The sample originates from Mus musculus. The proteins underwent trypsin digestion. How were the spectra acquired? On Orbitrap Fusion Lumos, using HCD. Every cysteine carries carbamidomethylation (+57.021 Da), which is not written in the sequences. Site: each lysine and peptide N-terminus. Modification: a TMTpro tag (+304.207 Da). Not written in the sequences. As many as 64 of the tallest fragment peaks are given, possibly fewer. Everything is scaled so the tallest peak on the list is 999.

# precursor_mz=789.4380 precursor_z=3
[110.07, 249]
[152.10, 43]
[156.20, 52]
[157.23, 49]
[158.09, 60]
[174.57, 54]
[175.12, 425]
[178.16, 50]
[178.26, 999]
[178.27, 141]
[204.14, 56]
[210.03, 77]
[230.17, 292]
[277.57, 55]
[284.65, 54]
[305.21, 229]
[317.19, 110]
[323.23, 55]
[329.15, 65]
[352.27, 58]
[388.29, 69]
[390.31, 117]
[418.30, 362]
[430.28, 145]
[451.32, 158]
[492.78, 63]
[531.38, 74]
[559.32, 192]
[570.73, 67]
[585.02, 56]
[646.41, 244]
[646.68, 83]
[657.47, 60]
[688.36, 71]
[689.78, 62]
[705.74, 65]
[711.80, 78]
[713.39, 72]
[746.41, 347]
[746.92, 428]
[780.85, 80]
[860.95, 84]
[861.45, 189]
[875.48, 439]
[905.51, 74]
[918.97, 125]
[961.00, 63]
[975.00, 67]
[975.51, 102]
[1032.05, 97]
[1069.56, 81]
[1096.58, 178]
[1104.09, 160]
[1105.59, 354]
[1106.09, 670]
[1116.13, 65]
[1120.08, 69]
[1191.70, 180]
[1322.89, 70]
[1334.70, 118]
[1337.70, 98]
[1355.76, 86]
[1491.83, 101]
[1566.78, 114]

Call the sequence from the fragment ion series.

The neutral mass calculated from the precursor m/z 789.4380 and charge 3+ is 2365.292 Da.

y-ion ladder, read starting at the C-terminus, from H2O plus a proton (19.018):
y1 175.12: +156.10 = R
y3 317.19: +142.07 = a gap consistent with A + A
y4 430.28: +113.09 = L/I
y5 559.32: +129.04 = E
y6 688.36: +129.04 = E
y8 1191.70: +503.34 = a gap that fits A + K(+304.21) (order open)
y10 1491.83: +300.13 = a gap that fits H + Y, or N + W (order open)
Whole peptide (MH+) minus the last y ion: 874.47 = residues left unassigned

b ladder, starting at 1.007 for a proton, read from the N-terminus:
b1 418.30: +417.29 = L/I with the terminal +304.21
b2 531.38: +113.08 = L/I
b3 646.41: +115.03 = D
b5 875.48: +229.07 = a gap that fits D + N (order open)

What the steps support is LLD(229.07 Da)(300.13 Da)(503.34 Da)EEL(142.07 Da)R; they leave the rest open. L = Leu or Ile.

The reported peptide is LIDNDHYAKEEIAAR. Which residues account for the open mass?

ND accounts for the 229.07 gap (calc. 229.070).
HY accounts for the 300.13 gap (calc. 300.122).
AK[TMTpro] accounts for the 503.34 gap (calc. 503.339).
AA accounts for the 142.07 gap (calc. 142.074).
Total: 2365.289 Da calculated, 2365.292 Da from the precursor.

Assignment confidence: almost certain, 99%
Peak assignments: 875.48 b5 | 746.92 y10(2+) iso1 | 175.12 y1 | 418.30 b1 | 746.41 y10(2+) | 110.07 Imm-H | 646.41 b3 | 305.21 cleaved tag | 559.32 y5 | 1191.70 y8 | 430.28 y4 | 390.31 a1 | 317.19 y3 | 975.51 y14(2+) iso1 | 1491.83 y10 | 860.95 y12(2+) | 531.38 b2 | 688.36 y6 | 975.00 y14(2+) | 158.09 y1-17